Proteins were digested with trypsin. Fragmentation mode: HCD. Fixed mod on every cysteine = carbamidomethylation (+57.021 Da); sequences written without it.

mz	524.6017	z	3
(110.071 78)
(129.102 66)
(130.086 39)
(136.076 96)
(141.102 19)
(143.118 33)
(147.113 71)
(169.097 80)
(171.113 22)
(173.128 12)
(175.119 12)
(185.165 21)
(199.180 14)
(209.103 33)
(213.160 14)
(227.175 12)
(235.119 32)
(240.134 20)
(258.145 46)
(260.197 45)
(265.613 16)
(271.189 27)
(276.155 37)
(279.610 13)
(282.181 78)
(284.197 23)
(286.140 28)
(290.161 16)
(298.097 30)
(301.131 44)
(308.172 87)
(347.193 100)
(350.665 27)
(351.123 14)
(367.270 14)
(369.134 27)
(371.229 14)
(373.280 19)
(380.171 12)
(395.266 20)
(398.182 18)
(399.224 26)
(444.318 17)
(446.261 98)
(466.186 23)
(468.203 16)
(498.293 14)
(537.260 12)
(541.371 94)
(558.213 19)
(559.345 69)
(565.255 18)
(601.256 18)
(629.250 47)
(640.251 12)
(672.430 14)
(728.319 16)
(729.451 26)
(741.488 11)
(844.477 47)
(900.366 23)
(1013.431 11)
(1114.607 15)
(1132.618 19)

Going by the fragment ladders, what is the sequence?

Precursor m/z 524.6017 at 3+ works out to 1570.783 Da neutral mass.

With water plus a proton (19.018) as the starting point, the y ladder from the C-terminus reads:
y1 147.113: +128.095 = K
y2 276.155: +129.042 = E
y3 347.193: +71.038 = A
y4 446.261: +99.068 = V
y5 559.345: +113.084 = L/I
y6 672.430: +113.085 = L/I
y7 729.451: +57.021 = G
y8 844.477: +115.026 = maybe D
Step from the last y ion to MH+: 727.31 = unidentified residues

b series from the N-terminal end, starting value H+ (1.007):
b 398.182: +397.175 = unidentified residues
b 558.213: +160.031 = C(+57.02)
b 629.250: +71.037 = A
b 728.319: +99.069 = V
b 900.366: +172.047 = a gap that may be D + G (this step gives no order)

Partial sequence: [gap 397.175]CAV[gap 115.026]GLLVAEK. L is written for L/I.

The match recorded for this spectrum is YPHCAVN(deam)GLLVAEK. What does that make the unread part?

397.175: YPH, 397.175 by calculation
115.026: N(deam), 115.027 by calculation
Its calculated mass is 1570.781 Da, and the precursor gives 1570.783.

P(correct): 0.99
Identified fragments:
m/z 347.193: y3
m/z 446.261: y4
m/z 136.076: immonium Y
m/z 110.071: immonium H
m/z 147.113: y1
m/z 559.345: y5
m/z 129.102: y1-H2O
m/z 629.250: b5
m/z 844.477: y8
m/z 258.145: y2-H2O
m/z 130.086: y1-NH3
m/z 276.155: y2
m/z 143.118: int AV-CO
m/z 235.119: int PH
m/z 298.097: int HC
m/z 286.140: int AVN(deam)
m/z 369.134: int HCA
m/z 399.224: int N(deam)GLL
m/z 729.451: y7
m/z 466.186: int PHCA
m/z 900.366: b8
m/z 284.197: int GLL
m/z 171.113: int AV
m/z 185.165: int LV-CO
m/z 558.213: b4
m/z 565.255: int PHCAV
m/z 601.256: a5
m/z 398.182: b3
m/z 468.203: int HCAV
m/z 728.319: b6
m/z 213.160: int LV
m/z 199.180: int LL-CO
m/z 672.430: y6
m/z 279.610: b4++
m/z 380.171: b3-H2O
m/z 227.175: int LL